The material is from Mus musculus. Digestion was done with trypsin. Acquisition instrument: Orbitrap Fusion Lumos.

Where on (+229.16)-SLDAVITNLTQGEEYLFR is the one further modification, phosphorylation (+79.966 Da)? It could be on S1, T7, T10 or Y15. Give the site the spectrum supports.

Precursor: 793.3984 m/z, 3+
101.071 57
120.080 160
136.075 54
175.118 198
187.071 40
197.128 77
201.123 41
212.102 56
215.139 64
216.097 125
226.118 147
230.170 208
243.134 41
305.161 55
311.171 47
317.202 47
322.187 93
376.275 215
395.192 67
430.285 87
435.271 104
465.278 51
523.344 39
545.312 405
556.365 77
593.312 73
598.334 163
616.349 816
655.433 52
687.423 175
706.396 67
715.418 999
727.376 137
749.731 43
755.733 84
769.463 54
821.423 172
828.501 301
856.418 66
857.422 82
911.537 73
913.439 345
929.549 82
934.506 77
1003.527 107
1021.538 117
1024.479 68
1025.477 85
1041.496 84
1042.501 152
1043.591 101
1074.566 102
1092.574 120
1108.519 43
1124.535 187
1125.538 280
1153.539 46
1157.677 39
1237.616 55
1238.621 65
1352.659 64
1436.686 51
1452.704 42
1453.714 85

Assigned site T10: (+229.16)-SLDAVITNLT(+79.97)QGEEYLFR. Checked against b7 at 929.549 and b8 at 1043.591: T10 fits, no fit for T7. When tested against y5 at 727.376, y7 at 913.439 and y8 at 1041.496, the placement at T10 holds and the placement at Y15 does not. On the basis of b3 at 545.312, b4 at 616.349 and b5 at 715.418, the site that fits is T10, not S1.

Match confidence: 99%
Fragment assignments: 101.071 imm(Q) | 120.080 imm(F) | 136.075 imm(Y) | 175.118 y1 | 187.071 int(DA) | 197.128 int(IT-H2O) | 215.139 int(IT) | 216.097 int(TN) | 230.170 whole tag | 305.161 y2-NH3 | 317.202 b1 | 322.187 y2 | 430.285 b2 | 435.271 y3 | 545.312 b3 | 598.334 y4 | 616.349 b4 | 687.423 a5 | 715.418 b5 | 727.376 y5 | 828.501 b6 | 856.418 y6 | 911.537 b7-H2O | 913.439 y7 | 929.549 b7 | 1024.479 y8-NH3 | 1025.477 y8-NH3+i | 1041.496 y8 | 1043.591 b8 | 1124.535 y9-H3PO4 | 1237.616 y10-H3PO4 | 1238.621 y10-H3PO4+i | 1452.704 y12-H3PO4